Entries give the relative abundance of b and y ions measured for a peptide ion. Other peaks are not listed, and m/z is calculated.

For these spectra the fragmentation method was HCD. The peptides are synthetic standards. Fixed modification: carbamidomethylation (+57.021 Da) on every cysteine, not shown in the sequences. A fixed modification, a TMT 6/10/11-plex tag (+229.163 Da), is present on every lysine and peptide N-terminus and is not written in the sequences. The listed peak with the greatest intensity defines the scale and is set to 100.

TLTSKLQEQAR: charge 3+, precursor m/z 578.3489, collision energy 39
(175.119, 100%) (y1)
(246.156, 13%) (y2)
(331.218, 43%) (b1)
(374.215, 52%) (y3)
(444.302, 30%) (b2)
(495.323, 75%) (b5²⁺)
(503.257, 12%) (y4)
(545.350, 16%) (b3)
(551.333, 9%) (y7²⁺)
(551.865, 64%) (b6²⁺)
(594.849, 17%) (y8²⁺)
(615.895, 66%) (b7²⁺)
(631.316, 15%) (y5)
(645.372, 29%) (y9²⁺)
(680.416, 59%) (b8²⁺)
(701.914, 35%) (y10²⁺)
(744.445, 42%) (b9²⁺)
(779.964, 39%) (b10²⁺)
(1188.690, 2%) (y8)

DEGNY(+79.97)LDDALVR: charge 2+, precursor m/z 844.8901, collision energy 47
(175.119, 100%) (y1)
(274.187, 16%) (y2)
(345.197, 67%) (b1)
(387.271, 11%) (y3)
(458.309, 87%) (y4)
(474.240, 24%) (b2)
(531.261, 15%) (b3)
(573.336, 31%) (y5)
(645.304, 58%) (b4)
(688.362, 4%) (y6)
(801.446, 2%) (y7)
(888.334, 18%) (b5)
(1001.418, 2%) (b6)
(1116.445, 4%) (b7)
(1231.472, 8%) (b8)

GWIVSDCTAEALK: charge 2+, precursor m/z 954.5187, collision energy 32
(287.192, 15%) (b1)
(376.276, 100%) (y1)
(473.271, 35%) (b2)
(489.360, 21%) (y2)
(560.397, 30%) (y3)
(586.355, 41%) (b3)
(685.423, 38%) (b4)
(689.440, 8%) (y4)
(760.477, 16%) (y5)
(772.456, 13%) (b5)
(861.524, 7%) (y6)
(887.482, 37%) (b6)
(1021.555, 24%) (y7)
(1136.582, 7%) (y8)
(1148.561, 7%) (b8)
(1223.614, 20%) (y9)
(1322.682, 17%) (y10)
(1348.641, 6%) (b10)
(1419.678, 9%) (b11)
(1435.766, 7%) (y11)

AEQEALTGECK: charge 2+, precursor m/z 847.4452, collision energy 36
(301.207, 54%) (b1)
(376.276, 65%) (y1)
(430.250, 81%) (b2)
(536.306, 74%) (y2)
(558.308, 43%) (b3)
(665.349, 10%) (y3)
(687.351, 94%) (b4)
(722.370, 78%) (y4)
(758.388, 94%) (b5)
(823.418, 100%) (y5)
(871.472, 66%) (b6)
(936.502, 49%) (y6)
(972.520, 45%) (b7)
(1007.539, 56%) (y7)
(1136.582, 16%) (y8)
(1158.584, 35%) (b9)
(1264.641, 29%) (y9)
(1318.615, 14%) (b10)
(1393.683, 37%) (y10)

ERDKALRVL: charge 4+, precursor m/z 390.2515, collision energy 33
(132.102, 36%) (y1)
(231.170, 21%) (y2)
(258.161, 36%) (b2²⁺)
(315.674, 79%) (b3²⁺)
(329.871, 17%) (b4³⁺)
(353.550, 57%) (b5³⁺)
(359.213, 38%) (b1)
(387.271, 55%) (y3)
(391.245, 79%) (b6³⁺)
(400.598, 40%) (y8³⁺)
(443.279, 24%) (b7³⁺)
(464.829, 100%) (y6²⁺)
(476.301, 14%) (b8³⁺)
(500.355, 67%) (y4)
(515.314, 14%) (b2)
(522.342, 69%) (y7²⁺)
(571.393, 88%) (y5)
(586.364, 10%) (b6²⁺)

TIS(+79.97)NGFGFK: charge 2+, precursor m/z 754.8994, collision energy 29
(331.218, 50%) (b1)
(376.276, 74%) (y1)
(444.302, 39%) (b2)
(523.344, 15%) (y2)
(580.366, 42%) (y3)
(727.434, 100%) (y4)
(784.456, 38%) (y5)
(898.498, 46%) (y6)
(929.433, 13%) (b6)
(1065.497, 8%) (y7)
(1133.523, 10%) (b8)

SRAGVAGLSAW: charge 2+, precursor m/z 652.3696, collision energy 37
(205.097, 62%) (y1)
(276.134, 23%) (y2)
(317.202, 2%) (b1)
(350.719, 3%) (b5²⁺)
(363.166, 2%) (y3)
(386.237, 6%) (b6²⁺)
(414.748, 31%) (b7²⁺)
(471.290, 39%) (b8²⁺)
(473.303, 5%) (b2)
(514.806, 100%) (b9²⁺)
(544.340, 2%) (b3)
(550.325, 27%) (b10²⁺)
(601.362, 3%) (b4)
(700.430, 6%) (b5)
(771.467, 9%) (b6)
(828.489, 37%) (b7)
(941.573, 18%) (b8)
(987.537, 2%) (y10)
(1028.605, 25%) (b9)
(1099.642, 14%) (b10)

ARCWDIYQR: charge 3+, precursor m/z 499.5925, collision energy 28
(175.119, 26%) (y1)
(229.158, 11%) (b2²⁺)
(233.624, 1%) (y3²⁺)
(290.166, 2%) (y4²⁺)
(303.178, 5%) (y2)
(309.173, 8%) (b3²⁺)
(402.213, 3%) (b4²⁺)
(457.308, 1%) (b2)
(459.726, 100%) (b5²⁺)
(466.241, 18%) (y3)
(516.268, 22%) (b6²⁺)
(579.325, 29%) (y4)
(597.800, 16%) (b7²⁺)
(661.829, 16%) (b8²⁺)
(694.352, 8%) (y5)
(880.431, 3%) (y6)
(1040.462, 1%) (y7)

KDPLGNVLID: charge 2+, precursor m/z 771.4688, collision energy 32
(247.129, 6%) (y2)
(360.213, 1%) (y3)
(485.310, 6%) (b5²⁺)
(542.332, 77%) (b6²⁺)
(587.428, 3%) (b1)
(591.866, 100%) (b7²⁺)
(648.408, 80%) (b8²⁺)
(702.455, 12%) (b2)
(704.950, 16%) (b9²⁺)
(840.483, 2%) (y8)
(912.592, 1%) (b4)
(1083.656, 3%) (b6)
(1182.725, 2%) (b7)
(1295.809, 1%) (b8)

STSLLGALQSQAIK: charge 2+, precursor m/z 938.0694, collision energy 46
(317.202, 38%) (b1)
(376.276, 56%) (y1)
(418.250, 38%) (b2)
(489.360, 20%) (y2)
(505.282, 100%) (b3)
(560.397, 15%) (y3)
(618.366, 64%) (b4)
(688.456, 4%) (y4)
(731.450, 29%) (b5)
(775.488, 7%) (y5)
(788.472, 48%) (b6)
(859.509, 30%) (b7)
(903.546, 2%) (y6)
(972.593, 7%) (b8)
(1100.651, 3%) (b9)

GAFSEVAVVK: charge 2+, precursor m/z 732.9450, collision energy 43
(287.192, 48%) (b1)
(358.229, 70%) (b2)
(376.276, 100%) (y1)
(475.344, 55%) (y2)
(505.297, 34%) (b3)
(574.413, 24%) (y3)
(592.329, 26%) (b4)
(645.450, 27%) (y4)
(721.372, 82%) (b5)
(744.518, 10%) (y5)
(820.440, 50%) (b6)
(891.477, 62%) (b7)
(960.593, 6%) (y7)
(990.546, 26%) (b8)
(1089.614, 9%) (b9)
(1107.661, 4%) (y8)
(1178.698, 2%) (y9)

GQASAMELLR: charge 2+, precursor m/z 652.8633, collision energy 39
(175.119, 100%) (y1)
(287.192, 20%) (b1)
(288.203, 9%) (y2)
(401.287, 34%) (y3)
(415.250, 21%) (b2)
(486.287, 11%) (b3)
(530.330, 4%) (y4)
(573.319, 17%) (b4)
(661.370, 7%) (y5)
(732.407, 8%) (y6)
(775.397, 31%) (b6)
(819.439, 13%) (y7)
(890.476, 21%) (y8)
(904.440, 85%) (b7)
(1017.524, 27%) (b8)
(1018.535, 23%) (y9)
(1130.608, 15%) (b9)

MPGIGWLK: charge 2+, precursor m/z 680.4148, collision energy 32
(361.211, 77%) (b1)
(376.276, 17%) (y1)
(458.263, 2%) (b2)
(489.360, 11%) (y2)
(500.313, 27%) (y7²⁺)
(515.285, 4%) (b3)
(628.369, 10%) (b4)
(675.439, 6%) (y3)
(685.390, 5%) (b5)
(732.461, 20%) (y4)
(845.545, 4%) (y5)
(871.470, 5%) (b6)
(902.566, 5%) (y6)
(984.554, 6%) (b7)
(999.619, 100%) (y7)

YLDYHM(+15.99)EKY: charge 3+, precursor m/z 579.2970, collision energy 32
(182.081, 1%) (y1)
(393.234, 5%) (b1)
(408.212, 1%) (y4²⁺)
(461.237, 23%) (b5²⁺)
(476.742, 14%) (y5²⁺)
(506.318, 4%) (b2)
(534.755, 7%) (b6²⁺)
(539.339, 17%) (y2)
(599.276, 3%) (b7²⁺)
(621.345, 100%) (b3)
(668.382, 26%) (y3)
(784.408, 43%) (b4)
(815.417, 14%) (y4)
(921.467, 3%) (b5)